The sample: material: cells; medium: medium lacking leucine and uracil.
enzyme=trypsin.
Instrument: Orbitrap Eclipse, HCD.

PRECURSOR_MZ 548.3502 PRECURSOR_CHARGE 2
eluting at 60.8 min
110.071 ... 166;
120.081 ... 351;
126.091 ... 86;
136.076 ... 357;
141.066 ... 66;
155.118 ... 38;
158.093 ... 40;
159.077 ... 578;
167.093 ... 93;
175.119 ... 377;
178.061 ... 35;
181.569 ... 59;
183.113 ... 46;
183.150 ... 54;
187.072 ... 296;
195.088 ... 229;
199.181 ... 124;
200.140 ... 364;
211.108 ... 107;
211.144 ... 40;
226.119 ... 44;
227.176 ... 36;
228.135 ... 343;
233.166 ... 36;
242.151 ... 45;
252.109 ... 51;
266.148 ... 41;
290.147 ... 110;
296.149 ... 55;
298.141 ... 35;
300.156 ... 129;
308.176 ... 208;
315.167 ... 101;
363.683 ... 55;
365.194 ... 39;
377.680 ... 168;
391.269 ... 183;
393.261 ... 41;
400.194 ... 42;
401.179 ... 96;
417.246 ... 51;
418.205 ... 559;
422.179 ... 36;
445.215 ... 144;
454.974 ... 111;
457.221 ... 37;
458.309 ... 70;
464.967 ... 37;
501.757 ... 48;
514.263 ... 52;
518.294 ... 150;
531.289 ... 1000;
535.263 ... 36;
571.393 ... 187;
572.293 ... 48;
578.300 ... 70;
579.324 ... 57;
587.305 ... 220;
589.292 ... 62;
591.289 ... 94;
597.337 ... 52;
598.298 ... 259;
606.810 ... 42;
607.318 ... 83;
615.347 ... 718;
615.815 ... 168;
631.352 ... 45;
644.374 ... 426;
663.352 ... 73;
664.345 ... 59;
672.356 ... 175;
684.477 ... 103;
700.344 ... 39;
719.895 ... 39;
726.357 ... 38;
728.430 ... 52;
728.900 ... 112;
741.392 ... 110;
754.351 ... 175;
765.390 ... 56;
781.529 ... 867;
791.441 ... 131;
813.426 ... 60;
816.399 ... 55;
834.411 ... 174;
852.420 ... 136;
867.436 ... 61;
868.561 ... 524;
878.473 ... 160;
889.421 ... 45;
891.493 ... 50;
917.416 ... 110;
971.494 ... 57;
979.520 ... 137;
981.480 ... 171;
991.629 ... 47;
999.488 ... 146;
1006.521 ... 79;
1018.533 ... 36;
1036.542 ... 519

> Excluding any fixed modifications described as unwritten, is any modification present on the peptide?
Yes, it carries acetylation on K7.

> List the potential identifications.
NLSPIIK(+42.01)LR
Match confidence: near certain, 99%

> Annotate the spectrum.
175.119	y1
458.309	y3
571.393	y4
684.477	y5
781.529	y6
391.269	y6(2+)
868.561	y7
228.135	b2
315.167	b3
158.093	y1-17
211.108	b2-17
298.141	b3-17
200.140	a2
126.091	immonium K(ac)-17

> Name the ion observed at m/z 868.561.
The signal at m/z 868.561 corresponds to y7, namely the last 7 residues (SPIIKLR), charge 1+.

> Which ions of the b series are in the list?
b2 and b3.

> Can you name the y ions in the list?
y1, y3, y4, y5, y6 and y7.